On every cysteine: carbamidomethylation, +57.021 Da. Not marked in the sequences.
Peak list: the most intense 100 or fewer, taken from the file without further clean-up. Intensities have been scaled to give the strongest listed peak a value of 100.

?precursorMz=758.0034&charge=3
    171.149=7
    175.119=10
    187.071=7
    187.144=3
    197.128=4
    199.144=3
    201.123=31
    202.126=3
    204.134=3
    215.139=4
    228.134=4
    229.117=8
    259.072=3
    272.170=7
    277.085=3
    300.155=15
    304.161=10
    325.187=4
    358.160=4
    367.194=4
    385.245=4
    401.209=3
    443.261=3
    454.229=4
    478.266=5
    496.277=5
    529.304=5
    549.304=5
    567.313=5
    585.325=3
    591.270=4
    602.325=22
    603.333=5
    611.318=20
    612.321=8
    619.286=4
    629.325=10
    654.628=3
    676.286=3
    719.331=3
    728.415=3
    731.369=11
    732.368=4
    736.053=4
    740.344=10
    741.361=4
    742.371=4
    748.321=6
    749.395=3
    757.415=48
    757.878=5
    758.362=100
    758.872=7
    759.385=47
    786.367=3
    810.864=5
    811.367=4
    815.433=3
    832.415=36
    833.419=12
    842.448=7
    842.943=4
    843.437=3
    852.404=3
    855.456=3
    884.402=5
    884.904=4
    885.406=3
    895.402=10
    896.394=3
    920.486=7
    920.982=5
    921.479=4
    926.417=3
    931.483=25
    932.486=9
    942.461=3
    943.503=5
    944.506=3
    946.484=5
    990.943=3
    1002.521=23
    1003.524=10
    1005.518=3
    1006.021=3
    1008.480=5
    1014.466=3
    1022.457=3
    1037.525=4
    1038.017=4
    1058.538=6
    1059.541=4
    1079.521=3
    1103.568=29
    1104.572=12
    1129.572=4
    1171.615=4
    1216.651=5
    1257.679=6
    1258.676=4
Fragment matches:
a2: 201.12
a2 M+1: 202.13
y2: 204.13
b2: 229.12
b3: 358.16
y3: 367.19
y9^2+: 549.30
y5: 611.32
y5 M+1: 612.32
y13^2+: 810.86
y13^2+ M+1: 811.37
y14-CH4SO^2+: 852.40
y14^2+: 884.40
y14^2+ M+1: 884.90
y14^2+ M+2: 885.41
y8-NH3: 943.50
y8-NH3 M+1: 944.51
y16^2+: 1022.46
Suggested sequence: DIEM(ox)FSM(ox)CEHHLVPFYGK (0.99)
Modifications: oxidation on M4 and oxidation on M7; Chemical formula: C101H146N24O30S3; Calculated monoisotopic mass: 2270.9799 Da; Error: +3.7 ppm; Intensity explained: 15%; Backbone bonds with an ion: 8 of 17; Species: Nasonia vitripennis; Measured neutral mass: 2270.988 Da; Residues the ladder does not order: D1-I2, S6-E9, H10-V13, P14-F15, G17-K18

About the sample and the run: Species of origin: Nasonia vitripennis. Digest: trypsin. Mass spectrometer: Q Exactive HF.